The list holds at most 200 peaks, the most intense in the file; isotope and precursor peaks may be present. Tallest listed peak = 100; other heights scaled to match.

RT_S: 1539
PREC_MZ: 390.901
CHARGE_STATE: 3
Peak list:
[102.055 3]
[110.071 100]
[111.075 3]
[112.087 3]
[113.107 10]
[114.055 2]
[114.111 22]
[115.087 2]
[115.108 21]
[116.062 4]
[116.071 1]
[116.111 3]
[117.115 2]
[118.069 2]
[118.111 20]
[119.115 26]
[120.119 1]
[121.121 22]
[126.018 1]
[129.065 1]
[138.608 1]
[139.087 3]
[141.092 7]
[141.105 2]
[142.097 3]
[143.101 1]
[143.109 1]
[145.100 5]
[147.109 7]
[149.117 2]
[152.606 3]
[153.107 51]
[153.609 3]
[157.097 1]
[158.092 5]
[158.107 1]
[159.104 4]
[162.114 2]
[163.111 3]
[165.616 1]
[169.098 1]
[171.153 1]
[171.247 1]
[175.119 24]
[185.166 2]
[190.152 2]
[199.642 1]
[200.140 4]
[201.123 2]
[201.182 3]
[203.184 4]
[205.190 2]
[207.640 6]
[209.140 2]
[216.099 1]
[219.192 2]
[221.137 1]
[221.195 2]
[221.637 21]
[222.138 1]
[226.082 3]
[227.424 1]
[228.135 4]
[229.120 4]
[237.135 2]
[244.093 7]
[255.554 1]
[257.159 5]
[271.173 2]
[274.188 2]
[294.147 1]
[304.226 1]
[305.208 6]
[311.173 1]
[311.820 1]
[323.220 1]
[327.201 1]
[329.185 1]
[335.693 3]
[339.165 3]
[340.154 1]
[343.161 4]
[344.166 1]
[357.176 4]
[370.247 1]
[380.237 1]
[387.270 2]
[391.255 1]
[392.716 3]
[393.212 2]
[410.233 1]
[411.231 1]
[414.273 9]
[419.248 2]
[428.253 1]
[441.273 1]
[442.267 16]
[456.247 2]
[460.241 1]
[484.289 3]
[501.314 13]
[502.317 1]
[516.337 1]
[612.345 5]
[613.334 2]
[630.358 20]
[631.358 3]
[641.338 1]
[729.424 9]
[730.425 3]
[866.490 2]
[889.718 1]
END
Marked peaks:
ion	m/z
immonium E	102.055
immonium H	110.071
immonium H+i	111.075
immonium R-NH3	112.087
reporter	113.107
reporter	114.111
reporter	115.108
reporter	116.111
reporter	117.115
reporter	118.111
reporter	119.115
reporter	120.119
reporter	121.121
y1-NH3	158.092
y1	175.119
internal-NL-CO	200.140
internal-VE-CO	201.123
internal-EN-CO	216.099
b1^2	221.637
b1^2+i	222.138
internal-EN-H2O	226.082
internal-NL	228.135
internal-VE	229.120
internal-EN	244.093
y2-NH3	257.159
b2^2	271.173
y2	274.188
internal-NLV	327.201
b3^2	335.693
internal-ENL-H2O	339.165
internal-VEN	343.161
internal-VEN+i	344.166
internal-ENL	357.176
y3-NH3	370.247
y3	387.270
b4^2	392.716
a1	414.273
b1	442.267
internal-VENL	456.247
y4-NH3	484.289
y4	501.314
y4+i	502.317
y5-H2O	612.345
y5-NH3	613.334
y5	630.358
y5+i	631.358
y6	729.424
y6+i	730.425
Leading candidate: [iTRAQ8plex]-HVENLVR
Conf.: 99%
Molecular formula: C44[13C]7H87N16[15N]O14
Monoisotopic mass: 1169.6824 Da
Explained intensity: 70%
Bonds covered: 6 of 6
Protein: Cytoplasmic dynein 2 intermediate chain 1 (DYNC2I1, A0A452F4H3)
Location: 323-329
Observed mass: 1169.681 Da
Order not shown by the fragments: none

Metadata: The sample material stems from Capra hircus. Recorded for this sample: strain: Anhui white goat; material: ovary; itraq mix: prepubertal and pubertal ovaries. The protein sample was treated with trypsin for digestion. For these measurements the instrument was Q Exactive HF.